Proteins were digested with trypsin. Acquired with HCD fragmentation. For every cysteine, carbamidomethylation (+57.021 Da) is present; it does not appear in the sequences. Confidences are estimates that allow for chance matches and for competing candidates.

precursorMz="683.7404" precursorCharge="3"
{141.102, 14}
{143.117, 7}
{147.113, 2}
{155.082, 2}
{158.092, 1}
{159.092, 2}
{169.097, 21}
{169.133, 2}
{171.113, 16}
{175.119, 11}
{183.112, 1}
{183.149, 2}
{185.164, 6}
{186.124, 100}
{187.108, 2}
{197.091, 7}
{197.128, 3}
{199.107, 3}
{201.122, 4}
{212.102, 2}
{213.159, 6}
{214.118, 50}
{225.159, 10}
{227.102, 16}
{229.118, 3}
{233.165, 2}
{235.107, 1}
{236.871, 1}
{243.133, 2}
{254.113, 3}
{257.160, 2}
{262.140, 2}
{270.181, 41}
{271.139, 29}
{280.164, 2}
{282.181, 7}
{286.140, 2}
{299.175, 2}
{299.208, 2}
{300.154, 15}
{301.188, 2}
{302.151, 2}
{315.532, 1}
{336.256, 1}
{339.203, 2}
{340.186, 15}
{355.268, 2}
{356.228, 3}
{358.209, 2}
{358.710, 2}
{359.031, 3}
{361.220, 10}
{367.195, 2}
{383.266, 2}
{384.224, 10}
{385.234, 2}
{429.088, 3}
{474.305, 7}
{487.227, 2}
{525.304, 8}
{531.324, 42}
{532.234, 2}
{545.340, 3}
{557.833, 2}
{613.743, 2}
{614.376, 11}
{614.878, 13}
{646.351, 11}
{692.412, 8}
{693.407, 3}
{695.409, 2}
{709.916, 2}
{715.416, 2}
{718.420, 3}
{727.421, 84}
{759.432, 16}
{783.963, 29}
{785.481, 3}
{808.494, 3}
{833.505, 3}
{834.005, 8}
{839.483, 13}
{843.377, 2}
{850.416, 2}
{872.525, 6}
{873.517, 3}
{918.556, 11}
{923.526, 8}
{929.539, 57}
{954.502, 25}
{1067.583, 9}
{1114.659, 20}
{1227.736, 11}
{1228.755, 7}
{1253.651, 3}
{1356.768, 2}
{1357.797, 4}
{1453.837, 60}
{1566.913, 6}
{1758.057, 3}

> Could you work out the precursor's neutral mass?
M = (m/z − 1.00728) × 3 = 2048.199 Da.

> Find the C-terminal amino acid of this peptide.
R (arginine).

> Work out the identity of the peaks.
y(1) at 175.119; y(5) at 545.340; y(8) at 929.539; y(10) at 1114.659; y(10)^2 at 557.833; y(11) at 1227.736; y(11)^2 at 614.376; y(12) at 1356.768; y(13) at 1453.837; y(13)^2 at 727.421; y(14) at 1566.913; y(14)^2 at 783.963; y(15)^2 at 833.505; y(17)^2 at 918.556; b(2) at 214.118; b(3) at 271.139; b(4) at 384.224; y(1)-NH3 at 158.092; y(3)-NH3 at 358.209; y(13)-H2O^2 at 718.420; b(2)-NH3 at 197.091; b(3)-NH3 at 254.113; b(4)-NH3 at 367.195; b(17)-H2O^2 at 872.525; a(2) at 186.124; a(4) at 356.228; int. IS-H2O at 183.112; int. LV-CO at 185.164; int. PE-CO at 199.107; int. IS at 201.122; int. LV at 213.159; int. PE at 227.102; int. ID at 229.118; int. EL at 243.133; int. VGL at 270.181; int. IDG at 286.140; int. LKG at 299.208; int. LPE at 340.186; int. GLVL at 383.266; y(11)^2 M+1 at 614.878

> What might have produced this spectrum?
NVGLVLPELKGRIDGISIR
P(correct): 90%
Probable co-eluting peptide: LGEIDFFAVVTR [z=2] - b(2) at 171.113; b(3) at 300.154; y(8) at 954.502; y(9) at 1067.583; y(11) at 1253.651